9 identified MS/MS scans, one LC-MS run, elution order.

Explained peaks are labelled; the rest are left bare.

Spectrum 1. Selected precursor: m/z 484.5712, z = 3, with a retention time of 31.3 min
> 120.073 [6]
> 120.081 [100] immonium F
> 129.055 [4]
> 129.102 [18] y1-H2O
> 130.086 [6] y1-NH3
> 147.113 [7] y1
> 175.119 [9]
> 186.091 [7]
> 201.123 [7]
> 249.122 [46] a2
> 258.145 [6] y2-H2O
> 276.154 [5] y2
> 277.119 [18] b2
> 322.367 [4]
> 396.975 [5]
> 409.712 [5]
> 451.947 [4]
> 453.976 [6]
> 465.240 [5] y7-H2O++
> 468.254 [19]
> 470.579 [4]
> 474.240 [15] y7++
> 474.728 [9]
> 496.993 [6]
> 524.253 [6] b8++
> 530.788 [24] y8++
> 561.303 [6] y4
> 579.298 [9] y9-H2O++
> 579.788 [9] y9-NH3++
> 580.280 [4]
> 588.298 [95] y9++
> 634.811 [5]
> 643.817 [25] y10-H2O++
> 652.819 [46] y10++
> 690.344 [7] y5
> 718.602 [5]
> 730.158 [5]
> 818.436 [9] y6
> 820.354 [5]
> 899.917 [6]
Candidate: FEDLEKEREEK
Match probability: 0.99
Formula: C62H98N16O24
Error: -1.5 ppm

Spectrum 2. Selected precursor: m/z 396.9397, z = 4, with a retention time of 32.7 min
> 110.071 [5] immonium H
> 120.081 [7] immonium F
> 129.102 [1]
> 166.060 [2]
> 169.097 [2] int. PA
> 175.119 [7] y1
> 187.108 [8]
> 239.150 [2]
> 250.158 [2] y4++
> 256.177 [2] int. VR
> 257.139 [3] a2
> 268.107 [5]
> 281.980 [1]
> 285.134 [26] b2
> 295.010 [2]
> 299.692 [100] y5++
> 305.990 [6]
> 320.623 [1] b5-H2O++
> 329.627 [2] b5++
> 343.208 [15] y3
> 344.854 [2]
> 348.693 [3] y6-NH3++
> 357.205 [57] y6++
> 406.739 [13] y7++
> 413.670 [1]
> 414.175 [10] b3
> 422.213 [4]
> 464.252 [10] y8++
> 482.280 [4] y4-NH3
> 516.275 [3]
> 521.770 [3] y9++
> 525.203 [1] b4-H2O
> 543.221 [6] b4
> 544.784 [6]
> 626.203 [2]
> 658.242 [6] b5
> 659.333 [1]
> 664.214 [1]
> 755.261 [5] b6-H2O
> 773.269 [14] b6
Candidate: FHEEDDVDVRPAR
Match probability: 0.99
Formula: C67H101N21O24
Error: -2.0 ppm

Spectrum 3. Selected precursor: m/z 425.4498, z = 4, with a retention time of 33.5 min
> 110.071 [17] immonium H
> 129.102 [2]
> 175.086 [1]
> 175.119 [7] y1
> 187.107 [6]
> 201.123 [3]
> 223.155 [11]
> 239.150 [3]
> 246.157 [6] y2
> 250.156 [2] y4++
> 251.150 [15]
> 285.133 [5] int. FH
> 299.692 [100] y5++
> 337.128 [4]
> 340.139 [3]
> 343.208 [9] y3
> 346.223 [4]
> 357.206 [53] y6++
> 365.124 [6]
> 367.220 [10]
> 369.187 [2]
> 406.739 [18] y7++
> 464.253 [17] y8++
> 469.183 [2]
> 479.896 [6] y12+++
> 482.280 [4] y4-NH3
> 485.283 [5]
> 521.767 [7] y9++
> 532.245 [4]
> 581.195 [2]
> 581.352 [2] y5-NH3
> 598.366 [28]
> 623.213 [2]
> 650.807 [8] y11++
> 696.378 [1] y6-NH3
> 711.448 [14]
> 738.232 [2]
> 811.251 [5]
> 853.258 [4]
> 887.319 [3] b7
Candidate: NFHEEDDVDVRPAR
Match probability: 0.99
Formula: C71H107N23O26
Error: -3.3 ppm

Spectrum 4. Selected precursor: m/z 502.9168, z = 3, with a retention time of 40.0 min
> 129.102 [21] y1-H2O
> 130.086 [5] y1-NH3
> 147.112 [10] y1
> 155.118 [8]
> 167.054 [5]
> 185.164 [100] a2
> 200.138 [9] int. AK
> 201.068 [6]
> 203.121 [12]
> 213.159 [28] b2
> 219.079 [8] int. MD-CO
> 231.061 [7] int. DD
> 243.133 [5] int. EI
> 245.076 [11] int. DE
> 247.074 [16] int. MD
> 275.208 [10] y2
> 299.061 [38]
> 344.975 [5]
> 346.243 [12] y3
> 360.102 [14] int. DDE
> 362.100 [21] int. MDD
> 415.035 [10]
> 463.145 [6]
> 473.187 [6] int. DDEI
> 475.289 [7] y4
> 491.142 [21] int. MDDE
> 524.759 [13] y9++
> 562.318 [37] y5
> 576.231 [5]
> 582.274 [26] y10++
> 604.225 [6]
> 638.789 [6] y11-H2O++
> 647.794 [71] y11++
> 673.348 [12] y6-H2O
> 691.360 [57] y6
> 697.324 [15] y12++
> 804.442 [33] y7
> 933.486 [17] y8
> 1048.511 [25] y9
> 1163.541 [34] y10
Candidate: LVMDDEIESEAKK
Match probability: 0.99
Formula: C63H107N15O25S
Error: +0.2 ppm

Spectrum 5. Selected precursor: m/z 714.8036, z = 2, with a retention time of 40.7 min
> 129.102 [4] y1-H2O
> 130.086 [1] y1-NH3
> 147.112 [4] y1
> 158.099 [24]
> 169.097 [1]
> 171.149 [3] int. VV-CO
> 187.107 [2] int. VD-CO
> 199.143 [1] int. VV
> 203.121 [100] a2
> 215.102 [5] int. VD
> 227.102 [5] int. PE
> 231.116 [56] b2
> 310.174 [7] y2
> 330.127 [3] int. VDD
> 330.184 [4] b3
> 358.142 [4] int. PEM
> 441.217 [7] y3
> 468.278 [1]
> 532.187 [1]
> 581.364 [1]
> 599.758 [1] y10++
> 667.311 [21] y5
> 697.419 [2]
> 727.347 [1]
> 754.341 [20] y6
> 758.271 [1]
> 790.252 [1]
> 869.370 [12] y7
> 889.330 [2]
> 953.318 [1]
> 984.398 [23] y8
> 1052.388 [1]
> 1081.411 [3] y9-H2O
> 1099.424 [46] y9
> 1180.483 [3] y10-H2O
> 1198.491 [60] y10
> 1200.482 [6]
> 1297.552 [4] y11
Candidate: MVVDDDSPEMYK
Match probability: 0.99
Formula: C60H93N13O23S2
Error: -1.6 ppm

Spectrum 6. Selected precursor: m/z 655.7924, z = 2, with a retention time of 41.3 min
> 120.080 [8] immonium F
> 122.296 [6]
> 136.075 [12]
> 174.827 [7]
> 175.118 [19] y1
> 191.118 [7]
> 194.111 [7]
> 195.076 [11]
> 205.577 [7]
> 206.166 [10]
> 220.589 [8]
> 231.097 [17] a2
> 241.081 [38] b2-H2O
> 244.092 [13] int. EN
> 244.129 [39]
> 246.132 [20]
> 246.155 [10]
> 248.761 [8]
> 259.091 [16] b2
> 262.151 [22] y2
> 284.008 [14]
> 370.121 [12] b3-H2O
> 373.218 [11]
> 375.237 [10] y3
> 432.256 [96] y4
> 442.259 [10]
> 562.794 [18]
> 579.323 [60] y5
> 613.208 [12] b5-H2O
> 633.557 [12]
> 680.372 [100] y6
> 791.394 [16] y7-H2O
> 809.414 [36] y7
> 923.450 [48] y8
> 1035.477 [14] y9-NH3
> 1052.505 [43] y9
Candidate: EEENETFGLSR
Match probability: 0.99
Formula: C54H83N15O23
Error: -6.4 ppm

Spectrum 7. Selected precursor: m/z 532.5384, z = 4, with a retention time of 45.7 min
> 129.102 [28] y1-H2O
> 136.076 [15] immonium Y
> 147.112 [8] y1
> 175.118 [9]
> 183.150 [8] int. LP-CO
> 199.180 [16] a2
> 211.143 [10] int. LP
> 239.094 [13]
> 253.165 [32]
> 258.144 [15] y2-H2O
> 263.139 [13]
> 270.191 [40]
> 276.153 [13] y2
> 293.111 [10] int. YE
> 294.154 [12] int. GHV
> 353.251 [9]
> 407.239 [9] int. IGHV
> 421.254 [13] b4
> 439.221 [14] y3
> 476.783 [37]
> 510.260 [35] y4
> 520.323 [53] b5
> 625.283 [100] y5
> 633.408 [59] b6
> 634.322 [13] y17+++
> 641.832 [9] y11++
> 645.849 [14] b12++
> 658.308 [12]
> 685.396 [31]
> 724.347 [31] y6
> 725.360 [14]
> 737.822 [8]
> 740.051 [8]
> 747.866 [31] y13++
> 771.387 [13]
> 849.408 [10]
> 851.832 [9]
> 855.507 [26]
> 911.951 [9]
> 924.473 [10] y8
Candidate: IIGHVLPDKETSLVDAYEK
Match probability: 0.99
Formula: C96H155N23O31
Error: -0.7 ppm

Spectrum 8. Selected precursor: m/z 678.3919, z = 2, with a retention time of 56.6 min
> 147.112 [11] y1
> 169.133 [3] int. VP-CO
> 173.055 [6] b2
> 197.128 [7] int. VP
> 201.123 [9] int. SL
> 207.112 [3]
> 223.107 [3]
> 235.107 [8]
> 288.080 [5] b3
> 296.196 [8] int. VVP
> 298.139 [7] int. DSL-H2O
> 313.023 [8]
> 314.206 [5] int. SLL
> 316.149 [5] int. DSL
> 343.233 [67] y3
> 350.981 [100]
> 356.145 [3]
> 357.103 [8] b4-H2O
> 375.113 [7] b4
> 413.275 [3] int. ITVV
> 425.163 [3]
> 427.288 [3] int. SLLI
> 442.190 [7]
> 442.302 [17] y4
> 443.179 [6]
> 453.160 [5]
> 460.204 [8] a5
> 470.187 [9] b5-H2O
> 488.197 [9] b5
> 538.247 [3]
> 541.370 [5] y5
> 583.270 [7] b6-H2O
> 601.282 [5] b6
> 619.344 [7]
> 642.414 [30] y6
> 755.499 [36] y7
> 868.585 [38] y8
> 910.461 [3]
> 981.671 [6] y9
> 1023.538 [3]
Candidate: GDDSLLITVVPVK
Match probability: 0.99
Formula: C61H106N14O20
Error: -1.1 ppm

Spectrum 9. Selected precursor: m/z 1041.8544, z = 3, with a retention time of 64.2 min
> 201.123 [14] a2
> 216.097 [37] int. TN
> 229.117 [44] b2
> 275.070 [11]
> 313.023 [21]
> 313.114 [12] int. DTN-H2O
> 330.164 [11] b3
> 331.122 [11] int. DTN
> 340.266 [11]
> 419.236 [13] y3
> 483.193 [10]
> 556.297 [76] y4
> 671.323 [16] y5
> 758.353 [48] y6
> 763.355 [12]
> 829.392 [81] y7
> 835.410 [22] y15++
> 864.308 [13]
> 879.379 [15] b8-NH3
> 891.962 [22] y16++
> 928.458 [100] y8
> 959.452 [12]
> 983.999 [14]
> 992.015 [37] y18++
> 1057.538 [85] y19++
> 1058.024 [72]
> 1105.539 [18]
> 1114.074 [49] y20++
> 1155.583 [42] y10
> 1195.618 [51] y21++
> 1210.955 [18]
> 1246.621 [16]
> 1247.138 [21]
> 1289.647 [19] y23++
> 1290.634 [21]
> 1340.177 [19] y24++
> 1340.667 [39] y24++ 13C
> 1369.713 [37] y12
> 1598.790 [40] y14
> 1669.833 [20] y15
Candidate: LDTNTSTYLMSLLANDTLNIVASDHRPF at M+1
Match probability: 0.90
Formula: C136H216N36O46S

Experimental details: The sample is from Homo sapiens. Fragmentation mode: HCD.